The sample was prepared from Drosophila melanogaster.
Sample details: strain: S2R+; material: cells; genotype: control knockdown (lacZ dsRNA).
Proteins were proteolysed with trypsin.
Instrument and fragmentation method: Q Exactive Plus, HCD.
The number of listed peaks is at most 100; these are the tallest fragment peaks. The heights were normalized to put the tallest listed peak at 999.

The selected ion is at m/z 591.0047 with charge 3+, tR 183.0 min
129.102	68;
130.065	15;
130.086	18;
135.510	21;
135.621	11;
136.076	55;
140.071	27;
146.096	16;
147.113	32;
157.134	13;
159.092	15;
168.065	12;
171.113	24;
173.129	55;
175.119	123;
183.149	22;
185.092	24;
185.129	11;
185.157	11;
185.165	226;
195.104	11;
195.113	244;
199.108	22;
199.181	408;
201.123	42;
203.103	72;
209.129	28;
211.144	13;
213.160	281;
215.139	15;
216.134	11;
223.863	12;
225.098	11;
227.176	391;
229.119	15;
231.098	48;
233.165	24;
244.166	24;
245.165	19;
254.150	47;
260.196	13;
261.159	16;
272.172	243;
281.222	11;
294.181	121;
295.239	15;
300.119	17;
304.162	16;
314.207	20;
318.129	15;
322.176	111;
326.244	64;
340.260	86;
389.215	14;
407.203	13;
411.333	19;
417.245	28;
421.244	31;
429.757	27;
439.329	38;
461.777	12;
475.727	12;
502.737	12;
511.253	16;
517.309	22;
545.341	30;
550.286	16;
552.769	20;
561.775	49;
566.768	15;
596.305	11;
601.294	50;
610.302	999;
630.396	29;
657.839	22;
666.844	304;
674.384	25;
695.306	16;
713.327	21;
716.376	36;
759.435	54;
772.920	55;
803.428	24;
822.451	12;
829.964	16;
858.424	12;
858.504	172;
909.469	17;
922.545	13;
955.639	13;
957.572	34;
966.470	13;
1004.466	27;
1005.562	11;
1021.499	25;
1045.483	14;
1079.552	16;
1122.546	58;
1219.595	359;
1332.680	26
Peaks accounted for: y1 +R at 175.12, y2 +E at 304.16, y3 +L at 417.25, y3 2+ at 209.13, y4 +K at 545.34, y5 +E at 674.38, y6 +E at 803.43, y7 +W(+31.99) at 1021.50, y7 2+ at 511.25, y8 +T at 1122.55, y8 2+ at 561.78, y9 +P at 1219.60, y9 2+ at 610.30, y10 +I at 1332.68, y10 2+ at 666.84, y11 2+ +V at 716.38, y12 2+ +I at 772.92, b2 +LL at 227.18, b3 +I at 340.26, b4 +V at 439.33, y7-NH3 at 1004.47, y7-NH3 2+ at 502.74, y8-H2O 2+ at 552.77, y9-H2O 2+ at 601.29, y10-H2O 2+ at 657.84, a2 at 199.18, a4 at 411.33, int. PT-CO at 171.11, int. IP-CO at 183.15, int. IV-CO at 185.17, int. PT at 199.11, int. IP at 211.14, int. IV at 213.16, int. LIV at 326.24, W immonium at 159.09
Likeliest peptide: LLIVIPTW(+31.99)EEKLER
Certainty: fairly confident
Elemental formula: C82H135N19O24 | Calculated monoisotopic mass: 1769.9927 Da | Precursor error: -0.3 ppm | Explained intensity: 64% | Bonds covered: 12 of 13 | Observed mass: 1769.992 Da | Order not fixed by the main ion series: none